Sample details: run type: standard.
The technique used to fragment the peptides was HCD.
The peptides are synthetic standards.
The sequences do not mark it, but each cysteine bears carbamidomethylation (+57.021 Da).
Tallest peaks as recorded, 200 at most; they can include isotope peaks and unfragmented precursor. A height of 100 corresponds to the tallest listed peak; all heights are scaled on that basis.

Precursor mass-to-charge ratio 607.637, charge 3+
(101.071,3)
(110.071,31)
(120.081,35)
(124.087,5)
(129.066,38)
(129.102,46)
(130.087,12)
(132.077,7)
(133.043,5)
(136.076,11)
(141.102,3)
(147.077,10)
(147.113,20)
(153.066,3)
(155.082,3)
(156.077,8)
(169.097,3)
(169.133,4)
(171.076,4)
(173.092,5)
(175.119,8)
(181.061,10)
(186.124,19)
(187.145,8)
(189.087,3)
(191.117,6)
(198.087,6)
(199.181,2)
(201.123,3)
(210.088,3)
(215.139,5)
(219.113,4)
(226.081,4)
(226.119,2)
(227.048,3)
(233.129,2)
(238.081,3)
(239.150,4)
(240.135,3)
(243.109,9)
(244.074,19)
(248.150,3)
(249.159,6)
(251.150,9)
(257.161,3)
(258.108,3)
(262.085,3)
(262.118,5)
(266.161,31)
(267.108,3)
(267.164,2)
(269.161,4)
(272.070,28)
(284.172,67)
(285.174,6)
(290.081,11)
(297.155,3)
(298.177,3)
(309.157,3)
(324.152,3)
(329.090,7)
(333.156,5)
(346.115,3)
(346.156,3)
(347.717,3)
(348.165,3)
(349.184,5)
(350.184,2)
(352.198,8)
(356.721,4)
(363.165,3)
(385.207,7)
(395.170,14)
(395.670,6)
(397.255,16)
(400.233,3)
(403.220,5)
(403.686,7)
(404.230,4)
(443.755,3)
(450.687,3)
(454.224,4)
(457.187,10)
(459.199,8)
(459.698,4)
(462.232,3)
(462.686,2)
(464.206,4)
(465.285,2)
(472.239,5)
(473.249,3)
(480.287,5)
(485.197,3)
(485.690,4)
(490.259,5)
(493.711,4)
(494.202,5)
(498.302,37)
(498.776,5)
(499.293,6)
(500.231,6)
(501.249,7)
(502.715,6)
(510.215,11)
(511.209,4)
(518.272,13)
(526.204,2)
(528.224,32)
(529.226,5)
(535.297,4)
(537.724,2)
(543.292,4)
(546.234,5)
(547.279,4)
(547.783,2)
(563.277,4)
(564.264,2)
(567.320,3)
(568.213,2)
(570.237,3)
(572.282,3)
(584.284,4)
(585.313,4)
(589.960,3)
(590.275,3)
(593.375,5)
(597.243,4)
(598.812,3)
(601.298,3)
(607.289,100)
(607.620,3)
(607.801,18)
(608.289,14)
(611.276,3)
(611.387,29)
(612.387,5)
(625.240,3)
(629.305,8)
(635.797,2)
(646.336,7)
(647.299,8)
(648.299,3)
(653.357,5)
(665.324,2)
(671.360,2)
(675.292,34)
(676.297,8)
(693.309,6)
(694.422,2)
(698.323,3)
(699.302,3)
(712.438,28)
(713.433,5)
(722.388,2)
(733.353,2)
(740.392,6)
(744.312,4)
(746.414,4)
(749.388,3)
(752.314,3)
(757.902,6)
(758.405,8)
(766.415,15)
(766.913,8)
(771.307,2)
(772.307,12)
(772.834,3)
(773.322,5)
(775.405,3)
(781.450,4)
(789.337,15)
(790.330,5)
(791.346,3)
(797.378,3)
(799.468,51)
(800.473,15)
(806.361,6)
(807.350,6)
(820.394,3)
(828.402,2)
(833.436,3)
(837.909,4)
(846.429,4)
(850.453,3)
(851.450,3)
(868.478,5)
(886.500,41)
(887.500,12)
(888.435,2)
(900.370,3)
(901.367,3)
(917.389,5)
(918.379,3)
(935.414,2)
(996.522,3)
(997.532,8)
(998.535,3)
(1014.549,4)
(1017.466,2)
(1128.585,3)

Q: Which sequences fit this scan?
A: ECGKAFNQSSTLTIHK (99%)

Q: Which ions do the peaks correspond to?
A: 147.113 (y(1)+); 284.172 (y(2)+); 397.255 (y(3)+); 498.302 (y(4)+); 611.387 (y(5)+); 712.438 (y(6)+); 356.721 (y(6)++); 799.468 (y(7)+); 400.233 (y(7)++); 886.500 (y(8)+); 443.755 (y(8)++); 1014.549 (y(9)+); 766.415 (y(14)++); 846.429 (y(15)++); 290.081 (b(2)+); 546.234 (b(5)+); 693.309 (b(6)+); 807.350 (b(7)+); 129.102 (y(1)-H2O+); 130.087 (y(1)-NH3+); 266.161 (y(2)-H2O+); 593.375 (y(5)-H2O+); 694.422 (y(6)-H2O+); 347.717 (y(6)-H2O++); 781.450 (y(7)-H2O+); 997.532 (y(9)-NH3+); 498.776 (y(9)-H2O++); 757.902 (y(14)-NH3++); 272.070 (b(2)-H2O+); 329.090 (b(3)-H2O+); 457.187 (b(4)-H2O+); 528.224 (b(5)-H2O+); 675.292 (b(6)-H2O+); 789.337 (b(7)-H2O+); 395.170 (b(7)-H2O++); 917.389 (b(8)-H2O+); 918.379 (b(8)-NH3+); 459.199 (b(8)-H2O++); 502.715 (b(9)-H2O++); 597.243 (b(11)-NH3++); 262.085 (a(2)+); 171.076 (int. ST-H2O); 186.124 (int. GK); 187.145 (int. TL-CO); 189.087 (int. ST); 191.117 (int. AF-CO); 215.139 (int. TL); 219.113 (int. AF); 243.109 (int. NQ); 251.150 (int. IH); 257.161 (int. GKA); 262.118 (int. FN); 333.156 (int. AFN); 346.156 (int. CGK); 352.198 (int. TIH); 403.220 (int. STLT); 404.230 (int. GKAF); 465.285 (int. LTIH); 101.071 (immonium Q); 110.071 (immonium H); 120.081 (immonium F); 133.043 (immonium C(cam)); 267.164 (y(2)-H2O+ iso1); 285.174 (y(2)+ iso1); 395.670 (b(7)-H2O++ iso1); 459.698 (b(8)-H2O++ iso1); 529.226 (b(5)-H2O+ iso1); 612.387 (y(5)+ iso1); 676.297 (b(6)-H2O+ iso1); 758.405 (y(14)-NH3++ iso1); 766.913 (y(14)++ iso1); 800.473 (y(7)+ iso1); 887.500 (y(8)+ iso1); 998.535 (y(9)-NH3+ iso1)

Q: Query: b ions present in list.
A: b2, b5, b6 and b7.

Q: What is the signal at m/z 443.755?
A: m/z 443.755 corresponds to y(8)++, i.e. the last 8 residues (SSTLTIHK), charge 2+.

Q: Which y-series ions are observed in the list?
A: y1, y2, y3, y4, y5, y6, y7, y8, y9, y14 and y15.